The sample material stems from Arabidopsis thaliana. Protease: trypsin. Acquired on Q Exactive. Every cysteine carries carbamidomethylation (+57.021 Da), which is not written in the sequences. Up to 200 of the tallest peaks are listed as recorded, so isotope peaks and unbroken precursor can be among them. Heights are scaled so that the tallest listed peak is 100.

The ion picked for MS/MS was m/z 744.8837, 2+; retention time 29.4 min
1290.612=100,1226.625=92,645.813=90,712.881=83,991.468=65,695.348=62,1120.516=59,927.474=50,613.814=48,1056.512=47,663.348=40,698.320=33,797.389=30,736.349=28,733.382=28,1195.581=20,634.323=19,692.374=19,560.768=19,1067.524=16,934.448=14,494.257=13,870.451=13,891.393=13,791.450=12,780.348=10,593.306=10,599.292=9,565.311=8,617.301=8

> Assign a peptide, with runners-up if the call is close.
{"VVGLEGHVM(ox)EQFK": "99%"}

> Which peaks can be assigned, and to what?
698.320,y5
797.389,y6
934.448,y7
991.468,y8
1120.516,y9
617.301,y10 2+
1290.612,y11
645.813,y11 2+
695.348,y12 2+
692.374,b7
791.450,b8
1067.524,b10
1195.581,b11
634.323,y5-CH4SO
870.451,y7-CH4SO
927.474,y8-CH4SO
1056.512,y9-CH4SO
1226.625,y11-CH4SO
613.814,y11-CH4SO 2+
663.348,y12-CH4SO 2+
712.881,precursor-CH4SO 2+

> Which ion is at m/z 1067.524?
At m/z 1067.524: b10, corresponding to the first 10 residues (VVGLEGHVME), charge 1+.

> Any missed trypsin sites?
Zero.

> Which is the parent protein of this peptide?
(thale cress) hypothetical protein (AT9943_LOCUS12109, A0A7G2EQP0), residues 85 to 97 (not unique: other genes encoding it, 3).

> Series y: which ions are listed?
y5, y6, y7, y8, y9, y10, y11 and y12.